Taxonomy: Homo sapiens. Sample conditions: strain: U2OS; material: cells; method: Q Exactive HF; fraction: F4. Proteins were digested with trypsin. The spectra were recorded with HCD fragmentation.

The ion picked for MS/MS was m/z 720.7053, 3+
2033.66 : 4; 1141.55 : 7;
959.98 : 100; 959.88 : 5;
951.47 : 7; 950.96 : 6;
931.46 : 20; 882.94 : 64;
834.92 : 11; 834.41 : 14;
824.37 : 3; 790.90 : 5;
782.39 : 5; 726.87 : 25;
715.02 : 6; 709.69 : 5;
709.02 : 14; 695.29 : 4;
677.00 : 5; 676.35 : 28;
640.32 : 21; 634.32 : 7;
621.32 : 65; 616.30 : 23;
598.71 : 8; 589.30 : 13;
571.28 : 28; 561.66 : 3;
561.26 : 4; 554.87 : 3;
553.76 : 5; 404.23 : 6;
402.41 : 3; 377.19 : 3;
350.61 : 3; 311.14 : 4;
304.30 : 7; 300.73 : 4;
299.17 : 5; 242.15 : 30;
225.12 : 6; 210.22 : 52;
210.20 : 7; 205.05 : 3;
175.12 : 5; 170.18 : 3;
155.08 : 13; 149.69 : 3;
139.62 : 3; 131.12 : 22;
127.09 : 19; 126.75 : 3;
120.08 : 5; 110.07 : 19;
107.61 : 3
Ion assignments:
y(1): 175.12
y(3): 404.23
y(5): 616.30
y(6) 2+: 377.19
y(10): 1141.55
y(10) 2+: 571.28
y(12) 2+: 676.35
y(13) 2+: 726.87
y(14) 2+: 790.90
y(15) 2+: 834.41
y(16) 2+: 882.94
y(17) 2+: 931.46
y(17) 3+: 621.32
y(18) 2+: 959.98
y(18) 3+: 640.32
b(2): 242.15
b(3): 299.17
y(14)-NH3 2+: 782.39
y(18)-NH3 2+: 951.47
b(2)-NH3: 225.12
parent-NH3 3+: 715.02
internal GP-CO: 127.09
internal GP: 155.08
H immonium: 110.07
Top candidate: LQGPPSQTPLPGPHHPDQTR
Reliability: 0.99
Modified residues: none; Precursor error: +3.2 ppm; Share of listed intensity explained: 70%; Bond coverage: 12 of 19; From protein: E3 ubiquitin-protein ligase Hakai (CBLL1, Q75N03); Residues: 466-485; Taxon: Homo sapiens; Stretches of unproven order: L1-Q2, P9-L10, P11-H14, P16-D17, Q18-T19